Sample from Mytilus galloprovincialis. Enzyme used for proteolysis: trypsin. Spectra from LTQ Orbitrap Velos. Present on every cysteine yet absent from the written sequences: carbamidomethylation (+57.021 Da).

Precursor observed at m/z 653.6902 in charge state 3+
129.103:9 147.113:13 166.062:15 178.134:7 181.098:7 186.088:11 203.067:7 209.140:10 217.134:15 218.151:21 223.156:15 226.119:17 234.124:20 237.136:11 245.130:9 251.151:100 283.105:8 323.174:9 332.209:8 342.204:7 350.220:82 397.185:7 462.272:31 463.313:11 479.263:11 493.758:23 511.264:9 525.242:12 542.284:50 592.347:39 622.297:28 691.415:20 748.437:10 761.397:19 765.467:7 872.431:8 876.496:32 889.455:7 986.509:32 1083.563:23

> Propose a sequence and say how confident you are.
- LHVIEVGQPPQGNQPFAK, probability 99%

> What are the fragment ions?
- 129.103: y1-H2O+
- 147.113: y1+
- 186.088: int GQ
- 209.140: int HV-CO
- 217.134: int PF-CO
- 218.151: y2+
- 223.156: a2+
- 226.119: int QP
- 237.136: int HV
- 245.130: int PF
- 251.151: b2+
- 323.174: int QPP
- 332.209: b3-H2O+
- 342.204: int VIE
- 350.220: b3+
- 397.185: int PQGN
- 462.272: y4+
- 479.263: int HVIE
- 493.758: y9++
- 525.242: int PQGNQ
- 542.284: y10++
- 592.347: b5+
- 622.297: int PPQGNQ
- 691.415: b6+
- 748.437: b7+
- 761.397: y7+
- 872.431: y8-NH3+
- 876.496: b8+
- 889.455: y8+
- 986.509: y9+
- 1083.563: y10+

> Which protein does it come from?
Clathrin heavy chain (MGAL_10B026917, A0A8B6GYC9), residues 234 to 251.

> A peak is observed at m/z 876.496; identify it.
m/z 876.496: b8+, the first 8 residues (LHVIEVGQ), charge 1+.

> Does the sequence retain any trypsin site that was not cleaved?
It has none.

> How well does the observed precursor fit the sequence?
Since the calculated m/z is 653.6864, the error works out to +5.8 ppm.